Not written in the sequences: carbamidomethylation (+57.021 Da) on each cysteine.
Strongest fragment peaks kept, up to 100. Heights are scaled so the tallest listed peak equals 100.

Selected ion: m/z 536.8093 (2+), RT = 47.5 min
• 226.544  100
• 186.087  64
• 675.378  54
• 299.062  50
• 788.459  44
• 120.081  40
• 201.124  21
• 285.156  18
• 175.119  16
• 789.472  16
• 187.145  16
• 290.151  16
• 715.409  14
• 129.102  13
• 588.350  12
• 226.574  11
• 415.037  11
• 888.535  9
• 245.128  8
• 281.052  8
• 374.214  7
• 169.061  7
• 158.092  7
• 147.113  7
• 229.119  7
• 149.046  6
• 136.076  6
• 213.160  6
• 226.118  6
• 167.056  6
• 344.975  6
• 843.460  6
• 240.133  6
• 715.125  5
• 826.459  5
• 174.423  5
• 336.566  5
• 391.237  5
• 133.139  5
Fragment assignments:
* 175.119 = y1
* 374.214 = y3
* 588.350 = y5
* 675.378 = y6
* 788.459 = y7
* 186.087 = b2
* 285.156 = b3
* 169.061 = b2-NH3
* 158.092 = a2
Candidates, best first:
- ANVLSTLAQR | very strong, 99%
Mods: none; Calculated mass: 1071.6037 Da; Precursor mass error: +0.4 ppm; Matched intensity: 35%; Bonds covered: 6 of 9; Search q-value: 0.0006; Protein match: PABS domain-containing protein (FOMPIDRAFT_1168750, S8F9P5); Location: 590-599; Neutral mass: 1071.604 Da

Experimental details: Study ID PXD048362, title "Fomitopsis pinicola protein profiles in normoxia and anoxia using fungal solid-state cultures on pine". Source organism: Fomitopsis pinicola. Proteolysis was carried out with trypsin. The instrument used was Orbitrap Exploris 480.